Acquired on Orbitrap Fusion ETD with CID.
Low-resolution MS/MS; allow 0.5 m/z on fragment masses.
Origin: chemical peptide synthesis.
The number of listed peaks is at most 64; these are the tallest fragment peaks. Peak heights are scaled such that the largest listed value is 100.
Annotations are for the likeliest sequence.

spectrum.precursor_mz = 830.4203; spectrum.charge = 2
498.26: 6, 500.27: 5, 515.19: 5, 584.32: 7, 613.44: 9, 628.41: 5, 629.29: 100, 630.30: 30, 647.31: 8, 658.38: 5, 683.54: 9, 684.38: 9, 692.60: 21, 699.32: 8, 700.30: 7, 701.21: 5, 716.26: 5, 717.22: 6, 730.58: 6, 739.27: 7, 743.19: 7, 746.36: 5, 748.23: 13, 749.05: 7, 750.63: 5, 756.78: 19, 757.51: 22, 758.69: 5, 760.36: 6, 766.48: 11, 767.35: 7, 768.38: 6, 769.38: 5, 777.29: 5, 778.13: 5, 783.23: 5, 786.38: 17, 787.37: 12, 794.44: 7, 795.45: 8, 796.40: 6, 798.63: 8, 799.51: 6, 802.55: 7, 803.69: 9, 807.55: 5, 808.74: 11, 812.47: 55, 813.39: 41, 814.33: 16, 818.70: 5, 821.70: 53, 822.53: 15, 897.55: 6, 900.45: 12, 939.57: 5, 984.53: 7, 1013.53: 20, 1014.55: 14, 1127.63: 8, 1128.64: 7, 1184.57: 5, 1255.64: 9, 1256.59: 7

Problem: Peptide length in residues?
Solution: Number of residues: 14.

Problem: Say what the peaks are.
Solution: 647.31: y5, 760.36: y6 +L, 1184.57: y10, 766.48: y13++ +VFT, 613.44: b5, 700.30: b6 +S, 900.45: b8 +SL, 1013.53: b9 +L, 1127.63: b10 +N, 1255.64: b11 +Q, 515.19: y4-H2O, 629.29: y5-H2O, 743.19: y6-NH3, 821.70: p-H2O++, 630.30: y5-H2O iso1, 1014.55: b9 iso1, 1128.64: b10 iso1, 1256.59: b11 iso1

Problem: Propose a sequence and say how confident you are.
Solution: KVFTHSSLLNQQEE (confidence 0.99)

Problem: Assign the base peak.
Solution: The ion observed at m/z 629.29 is y5-H2O. It represents the last 5 residues (NQQEE), charge 1+ after loss of water.